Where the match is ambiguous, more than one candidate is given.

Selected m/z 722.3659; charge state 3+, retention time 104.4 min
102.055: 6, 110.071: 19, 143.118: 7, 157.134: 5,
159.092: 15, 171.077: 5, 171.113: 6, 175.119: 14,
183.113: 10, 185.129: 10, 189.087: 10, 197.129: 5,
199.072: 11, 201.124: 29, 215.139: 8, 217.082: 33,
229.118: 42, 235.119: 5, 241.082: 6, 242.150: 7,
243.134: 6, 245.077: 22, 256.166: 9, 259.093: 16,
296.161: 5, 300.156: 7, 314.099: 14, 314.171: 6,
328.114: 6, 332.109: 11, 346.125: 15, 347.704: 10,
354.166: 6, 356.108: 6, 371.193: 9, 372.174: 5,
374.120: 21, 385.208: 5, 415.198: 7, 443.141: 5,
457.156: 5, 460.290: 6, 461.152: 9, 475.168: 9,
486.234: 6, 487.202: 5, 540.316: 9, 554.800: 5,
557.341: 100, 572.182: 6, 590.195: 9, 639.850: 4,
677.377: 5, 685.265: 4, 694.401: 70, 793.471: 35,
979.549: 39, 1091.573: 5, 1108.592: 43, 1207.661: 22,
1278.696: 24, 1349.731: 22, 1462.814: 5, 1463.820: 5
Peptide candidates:
1. IDTDEELAAVEWVHPTAIR - 99%
Molecular formula: C96H149N25O32; Explained intensity: 95%; Bonds covered: 12 of 18; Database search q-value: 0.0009; Precursor neutral mass: 2164.076 Da; Order taken from the database: I1-D2, T3-E6, T16-I18
Fragment assignments: 557.34 [y5]; 694.40 [y6]; 1108.59 [y9]; 229.12 [b2]; 979.55 [y8]; 793.47 [y7]; 217.08 [internal-DT]; 201.12 [a2]; 1278.70 [y11]; 1349.73 [y12]; 245.08 [internal-DE]; 1207.66 [y10]; 374.12 [internal-DEE]; 110.07 [Imm-H]; 259.09 [internal-EE]; 159.09 [Imm-W]; 346.13 [internal-TDE]; 314.10 [internal-DTD-H2O]; 175.12 [y1]; 199.07 [internal-DT-H2O]; 332.11 [internal-DTD]; 189.09 [internal-DT-CO]; 347.70 [y6²⁺]; 185.13 [internal-LA]; 256.17 [internal-LAA]; 371.19 [internal-AAVE]; 475.17 [internal-TDEE]; 461.15 [internal-DTDE]; 540.32 [y5-NH3]; 215.14 [internal-EL-CO]; 300.16 [internal-AVE]; 143.12 [internal-AV-CO]; 415.20 [internal-VEW]; 242.15 [internal-AAV]; 102.06 [Imm-E]; 354.17 [internal-EEL-H2O]; 356.11 [internal-DEE-H2O]; 314.17 [internal-ELA]; 171.11 [internal-AV]; 460.29 [y4]; 241.08 [internal-EE-H2O]; 328.11 [internal-TDE-H2O]; 243.13 [internal-EL]; 486.23 [internal-AVEW]; 554.80 [y9²⁺]; 296.16 [internal-ELA-H2O]; 677.38 [y6-NH3]; 235.12 [internal-HP]; 385.21 [internal-ELAA]; 1463.82 [y13 M+1]; 157.13 [internal-LA-CO]; 372.17 [internal-EEL]; 1091.57 [y9-NH3]; 1462.81 [y13]; 487.20 [internal-DEEL]; 639.85 [y11²⁺]; 685.27 [b6-H2O]

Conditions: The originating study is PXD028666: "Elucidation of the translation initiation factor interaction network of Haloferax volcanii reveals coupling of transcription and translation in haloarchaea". The sample was obtained from Haloferax volcanii. Sample details: material: cytoplasmic extract, nickel affinity eluate; extract: His6-tag co-affinity isolation, tryptic digest. The digestion used trypsin. Instrument: LTQ Orbitrap Velos (fragmentation by HCD).